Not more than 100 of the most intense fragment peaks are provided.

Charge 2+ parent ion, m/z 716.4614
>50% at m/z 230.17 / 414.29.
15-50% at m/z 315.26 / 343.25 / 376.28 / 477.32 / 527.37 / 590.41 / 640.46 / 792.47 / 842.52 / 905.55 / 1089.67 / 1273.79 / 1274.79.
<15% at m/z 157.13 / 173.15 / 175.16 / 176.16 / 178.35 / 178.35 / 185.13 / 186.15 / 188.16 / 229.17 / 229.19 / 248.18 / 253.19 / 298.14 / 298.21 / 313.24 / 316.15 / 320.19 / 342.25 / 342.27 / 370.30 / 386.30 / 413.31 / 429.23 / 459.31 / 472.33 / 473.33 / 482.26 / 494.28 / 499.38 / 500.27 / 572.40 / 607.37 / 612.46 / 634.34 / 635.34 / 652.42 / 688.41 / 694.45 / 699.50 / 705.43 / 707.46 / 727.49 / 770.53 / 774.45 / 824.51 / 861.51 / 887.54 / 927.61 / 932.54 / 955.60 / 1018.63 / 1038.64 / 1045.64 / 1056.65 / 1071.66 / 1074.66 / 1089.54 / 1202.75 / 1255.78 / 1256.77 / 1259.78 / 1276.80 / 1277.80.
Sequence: [TMT6plex]-IALLSDLTK[TMT6plex] 99%
Formula: C60[13C]8H120N12[15N]2O18
Theoretical neutral mass: 1430.9114 Da
Error: -2.2 ppm
Bonds covered: 8 of 8
Measured neutral mass: 1430.908 Da
Specificity: one end was not made by the enzyme
Peak identities: 376.28: y1, 477.32: y2, 590.41: y3, 705.43: y4, 792.47: y5, 905.55: y6, 1018.63: y7, 1089.67: y8, 343.25: b1, 414.29: b2, 527.37: b3, 640.46: b4, 727.49: b5, 842.52: b6, 955.60: b7, 1056.65: b8, 459.31: y2-H2O, 572.40: y3-H2O, 688.41: y4-NH3, 774.45: y5-H2O, 887.54: y6-H2O, 1071.66: y8-H2O, 824.51: b6-H2O, 1038.64: b8-H2O, 315.26: a1, 386.30: a2, 499.38: a3, 612.46: a4, 699.50: a5, 927.61: a7, 707.46: prec-H2O^2+, 157.13: int AL-CO, 185.13: int AL, 298.14: int LSD-H2O, 298.21: int ALL, 316.15: int LSD, 429.23: int LLSD, 230.17: intact tag

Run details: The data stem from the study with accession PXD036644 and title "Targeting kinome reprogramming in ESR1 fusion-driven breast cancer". The study's record names Homo sapiens and Mus musculus. Experimental condition: material: patient-derived xenograft tumor; clinical group: ER-positive breast cancer; fraction: 04. Protein cleavage by trypsin. Peptides were fragmented with HCD and the spectra were recorded on LTQ Orbitrap.